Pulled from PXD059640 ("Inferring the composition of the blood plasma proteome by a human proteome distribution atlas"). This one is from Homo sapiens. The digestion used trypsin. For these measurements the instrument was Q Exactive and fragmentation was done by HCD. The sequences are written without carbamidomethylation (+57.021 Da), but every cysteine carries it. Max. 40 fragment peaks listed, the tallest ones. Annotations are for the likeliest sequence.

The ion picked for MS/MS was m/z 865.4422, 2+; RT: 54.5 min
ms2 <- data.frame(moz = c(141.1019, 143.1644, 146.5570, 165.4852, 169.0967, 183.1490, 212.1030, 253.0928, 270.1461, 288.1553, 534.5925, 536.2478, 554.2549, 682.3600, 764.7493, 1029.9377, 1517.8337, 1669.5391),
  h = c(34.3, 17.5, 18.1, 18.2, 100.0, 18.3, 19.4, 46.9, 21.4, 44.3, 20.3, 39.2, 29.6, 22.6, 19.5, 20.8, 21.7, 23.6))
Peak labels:
253.0928 b_2
288.1553 y_3
536.2478 b_5-H2O
554.2549 b_5
682.3600 b_6
270.1461 y_3-H2O
Proposed peptide: HDTSLKPISVSYNPAT
Match confidence: 90%
Modifications: none
Calculated mass: 1728.8683 Da
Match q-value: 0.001
Protein: Carbonic anhydrase 1 (CA1, P00915)
Position in protein: 41-56
Precursor neutral mass: 1728.870 Da